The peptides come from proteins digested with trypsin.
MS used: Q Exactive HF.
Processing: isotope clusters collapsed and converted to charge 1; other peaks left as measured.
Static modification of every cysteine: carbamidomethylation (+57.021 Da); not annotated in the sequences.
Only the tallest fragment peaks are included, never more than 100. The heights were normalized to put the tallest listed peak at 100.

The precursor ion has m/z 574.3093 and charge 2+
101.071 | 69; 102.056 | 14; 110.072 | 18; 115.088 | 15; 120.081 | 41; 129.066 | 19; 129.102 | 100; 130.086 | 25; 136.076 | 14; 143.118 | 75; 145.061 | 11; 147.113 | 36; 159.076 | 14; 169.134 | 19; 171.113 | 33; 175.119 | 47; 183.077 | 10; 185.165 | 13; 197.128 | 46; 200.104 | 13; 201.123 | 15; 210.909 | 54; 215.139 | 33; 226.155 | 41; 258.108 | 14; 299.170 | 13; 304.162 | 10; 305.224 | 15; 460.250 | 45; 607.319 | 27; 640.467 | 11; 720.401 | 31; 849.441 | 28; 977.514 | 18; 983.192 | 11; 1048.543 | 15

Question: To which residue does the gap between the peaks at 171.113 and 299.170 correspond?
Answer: gap=128.057; residue=glutamine (Q); residue mass=128.059

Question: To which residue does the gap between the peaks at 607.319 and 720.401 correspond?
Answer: The gap equals 113.082 and corresponds to leucine or isoleucine (L/I), which has a residue mass of 113.084.

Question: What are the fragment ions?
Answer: 175.119 -> y1+ +R, 304.162 -> y2+ +E, 460.250 -> y4+ +GV, 607.319 -> y5+ +F, 720.401 -> y6+ +L, 849.441 -> y7+ +E, 977.514 -> y8+ +Q, 1048.543 -> y9+ +A, 171.113 -> b2+ +VA, 299.170 -> b3+ +Q, 143.118 -> a2+, 101.071 -> imm Q, 102.056 -> imm E, 120.081 -> imm F

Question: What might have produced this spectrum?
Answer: {"VAQELFGVER": "secure, 99%"}

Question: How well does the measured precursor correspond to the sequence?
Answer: The mass error is +0.6 ppm, as the calculated m/z is 574.3089.